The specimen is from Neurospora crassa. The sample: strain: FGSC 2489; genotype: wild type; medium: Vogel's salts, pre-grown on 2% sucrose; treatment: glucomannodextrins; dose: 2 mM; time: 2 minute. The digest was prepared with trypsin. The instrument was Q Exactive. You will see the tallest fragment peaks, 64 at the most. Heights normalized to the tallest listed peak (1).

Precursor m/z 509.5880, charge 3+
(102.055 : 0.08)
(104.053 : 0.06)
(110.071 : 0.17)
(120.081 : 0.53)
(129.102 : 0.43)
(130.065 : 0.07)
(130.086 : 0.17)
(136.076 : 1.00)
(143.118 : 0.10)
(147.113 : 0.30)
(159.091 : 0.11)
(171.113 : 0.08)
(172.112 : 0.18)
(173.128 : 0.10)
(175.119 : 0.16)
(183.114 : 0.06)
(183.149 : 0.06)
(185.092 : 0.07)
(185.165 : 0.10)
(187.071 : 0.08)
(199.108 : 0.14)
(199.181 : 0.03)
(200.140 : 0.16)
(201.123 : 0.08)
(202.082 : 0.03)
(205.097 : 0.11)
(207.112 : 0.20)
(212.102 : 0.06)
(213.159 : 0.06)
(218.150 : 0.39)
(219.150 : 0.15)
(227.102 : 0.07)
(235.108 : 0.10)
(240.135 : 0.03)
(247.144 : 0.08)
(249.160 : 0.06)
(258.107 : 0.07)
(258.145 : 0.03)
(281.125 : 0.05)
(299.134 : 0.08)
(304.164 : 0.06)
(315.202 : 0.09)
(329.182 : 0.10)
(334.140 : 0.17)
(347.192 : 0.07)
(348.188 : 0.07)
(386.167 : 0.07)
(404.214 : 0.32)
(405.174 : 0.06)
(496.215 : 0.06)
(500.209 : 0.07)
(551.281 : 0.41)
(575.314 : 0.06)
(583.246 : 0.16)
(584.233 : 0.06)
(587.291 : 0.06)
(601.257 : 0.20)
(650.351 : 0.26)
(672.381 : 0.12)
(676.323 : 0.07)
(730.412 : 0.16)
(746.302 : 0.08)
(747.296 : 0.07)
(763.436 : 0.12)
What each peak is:
* 147.113 = y1+ +K
* 218.150 = y2+ +A
* 347.192 = y3+ +E
* 404.214 = y4+ +G
* 551.281 = y5+ +F
* 650.351 = y6+ +V
* 763.436 = y7+ +I
* 185.092 = b2+ +SP
* 299.134 = b3+ +N
* 386.167 = b4+ +S
* 500.209 = b5+ +N
* 601.257 = b6+ +T
* 129.102 = y1-H2O+
* 130.086 = y1-NH3+
* 200.140 = y2-H2O+
* 201.123 = y2-NH3+
* 329.182 = y3-H2O+
* 281.125 = b3-H2O+
* 583.246 = b6-H2O+
* 584.233 = b6-NH3+
* 747.296 = b7-NH3+
* 185.165 = int IV-CO
* 187.071 = int GE
* 202.082 = int NS
* 205.097 = int FG
* 212.102 = int PN
* 213.159 = int IV
* 219.150 = int VF-CO
* 247.144 = int VF
* 258.107 = int GEA
* 304.164 = int VFG
* 334.140 = int FGE
* 405.174 = int FGEA
* 102.055 = immonium E
* 120.081 = immonium F
* 136.076 = immonium Y
Peptide candidates:
1. SPNSNTYIVFGEAK (prob. 0.99)
PTMs: none; Elemental formula: C68H103N17O23; Monoisotopic mass: 1525.7413 Da; Error: +0.6 ppm; Share of listed intensity explained: 71%; Cleavages seen: 12 of 13; Taxon: Neurospora crassa; Observed mass: 1525.742 Da; Order not fixed by the main ion series: S1-P2